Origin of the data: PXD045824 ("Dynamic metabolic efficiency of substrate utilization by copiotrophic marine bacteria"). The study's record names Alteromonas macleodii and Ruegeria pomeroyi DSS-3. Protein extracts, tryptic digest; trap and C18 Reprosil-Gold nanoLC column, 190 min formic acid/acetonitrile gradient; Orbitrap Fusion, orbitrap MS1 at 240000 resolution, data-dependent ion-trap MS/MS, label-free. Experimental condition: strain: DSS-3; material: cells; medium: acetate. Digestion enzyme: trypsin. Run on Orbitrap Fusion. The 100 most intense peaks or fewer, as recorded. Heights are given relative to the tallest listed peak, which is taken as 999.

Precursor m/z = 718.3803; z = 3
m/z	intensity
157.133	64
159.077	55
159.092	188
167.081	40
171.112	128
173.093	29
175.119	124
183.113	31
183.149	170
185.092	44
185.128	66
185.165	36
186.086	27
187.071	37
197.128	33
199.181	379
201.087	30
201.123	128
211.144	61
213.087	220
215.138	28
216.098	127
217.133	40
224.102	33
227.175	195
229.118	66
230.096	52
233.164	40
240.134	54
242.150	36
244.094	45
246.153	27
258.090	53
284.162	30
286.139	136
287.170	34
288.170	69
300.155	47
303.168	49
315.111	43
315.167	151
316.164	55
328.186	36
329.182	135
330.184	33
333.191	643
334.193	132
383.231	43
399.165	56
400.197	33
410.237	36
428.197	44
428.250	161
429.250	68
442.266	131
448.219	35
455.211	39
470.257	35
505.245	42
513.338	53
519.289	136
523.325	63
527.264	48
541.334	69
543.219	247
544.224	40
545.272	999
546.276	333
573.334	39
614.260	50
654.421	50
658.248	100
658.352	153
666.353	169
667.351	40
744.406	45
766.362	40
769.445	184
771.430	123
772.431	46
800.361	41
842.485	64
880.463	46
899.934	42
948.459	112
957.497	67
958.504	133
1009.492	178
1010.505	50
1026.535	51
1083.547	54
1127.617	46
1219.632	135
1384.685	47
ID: ILSGAVLDPC[Carbamidomethyl]GLDALIPDWK, 99%
Modifications: carbamidomethylation on C10
Formula: C98H157N23O29S
Error: -2.2 ppm
Bonds covered: 14 of 19
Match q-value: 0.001
From protein: Electron transfer flavoprotein-ubiquinone oxidoreductase (SPO0316, Q5LXA0)
Protein positions: 51-70
Measured neutral mass: 2152.119 Da
Residues the ladder does not order: S3-A5, P9-C10, W19-K20
What each peak is: y2+ at 333.191, y3+ at 448.219, y4+ at 545.272, y5+ at 658.352, y6+ at 771.430, y7+ at 842.485, y8+ at 957.497, y10+ at 1127.617, y12+ at 1384.685, b2+ at 227.175, b5+ at 442.266, b6+ at 541.334, b7+ at 654.421, b8+ at 769.445, b10+ at 1026.535, b11+ at 1083.547, y2-NH3+ at 316.164, y3-NH3++ at 216.098, y4-H2O+ at 527.264, y8-H2O++ at 470.257, b6-H2O+ at 523.325, a2+ at 199.181, a6+ at 513.338, internal AL-CO at 157.133, internal DA-CO at 159.077, internal AV at 171.112, internal LS-H2O at 183.113, internal IP-CO at 183.149, internal DP-CO at 185.092, internal AL at 185.128, internal DA at 187.071, internal LS at 201.123, internal IP at 211.144, internal DP at 213.087, internal LD at 229.118, internal PC[Carbamidomethyl]-CO at 230.096, internal PC[Carbamidomethyl] at 258.090, internal GLD at 286.139, internal LDA at 300.155, internal PC[Carbamidomethyl]G at 315.111, internal SGAV at 315.167, internal VLD at 328.186, internal LSGA at 329.182, internal PDW at 399.165, internal PC[Carbamidomethyl]GL at 428.197, internal PC[Carbamidomethyl]GLD at 543.219, internal PC[Carbamidomethyl]GLDA at 614.260, immonium W at 159.092, internal LSGA isotope at 330.184, y2+ isotope at 334.193, internal PC[Carbamidomethyl]GLD isotope at 544.224, y4+ isotope at 546.276, y6+ isotope at 772.431